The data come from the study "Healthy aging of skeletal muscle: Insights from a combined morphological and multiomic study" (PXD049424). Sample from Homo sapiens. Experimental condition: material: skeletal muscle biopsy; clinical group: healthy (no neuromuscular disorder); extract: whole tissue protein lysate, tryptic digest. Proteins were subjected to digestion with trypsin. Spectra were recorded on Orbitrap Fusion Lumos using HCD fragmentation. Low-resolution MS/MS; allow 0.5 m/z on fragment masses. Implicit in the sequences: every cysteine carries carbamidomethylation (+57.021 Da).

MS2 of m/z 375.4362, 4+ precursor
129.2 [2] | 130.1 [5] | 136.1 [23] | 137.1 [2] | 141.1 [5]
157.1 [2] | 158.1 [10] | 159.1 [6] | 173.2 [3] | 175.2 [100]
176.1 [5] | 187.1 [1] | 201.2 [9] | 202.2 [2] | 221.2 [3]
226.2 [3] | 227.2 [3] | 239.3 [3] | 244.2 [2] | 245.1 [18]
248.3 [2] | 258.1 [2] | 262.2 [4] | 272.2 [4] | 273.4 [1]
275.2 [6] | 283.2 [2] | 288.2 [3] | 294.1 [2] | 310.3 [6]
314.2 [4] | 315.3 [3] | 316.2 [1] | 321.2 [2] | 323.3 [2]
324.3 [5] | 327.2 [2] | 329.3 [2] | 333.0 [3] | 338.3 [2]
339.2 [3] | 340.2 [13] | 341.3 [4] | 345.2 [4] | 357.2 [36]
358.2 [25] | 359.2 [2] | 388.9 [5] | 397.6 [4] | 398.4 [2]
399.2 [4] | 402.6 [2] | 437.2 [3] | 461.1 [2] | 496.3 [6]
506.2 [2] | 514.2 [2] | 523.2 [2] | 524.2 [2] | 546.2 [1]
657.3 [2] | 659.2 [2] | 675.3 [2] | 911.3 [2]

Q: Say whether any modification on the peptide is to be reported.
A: Yes, modified as follows: oxidation on M12.

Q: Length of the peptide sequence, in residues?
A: A total of 15 residues.

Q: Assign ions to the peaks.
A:
  158.1 a2 or y1-NH3
  175.2 y1
  340.2 b4-H2O

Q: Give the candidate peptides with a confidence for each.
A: ANATGGGGHVQM[Oxidation]VQR, 0.85

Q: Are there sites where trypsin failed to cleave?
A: Missed sites: 0.

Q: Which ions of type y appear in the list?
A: y1.

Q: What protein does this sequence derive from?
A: Polyunsaturated fatty acid 5-lipoxygenase (ALOX5, P09917), residues 425 to 439.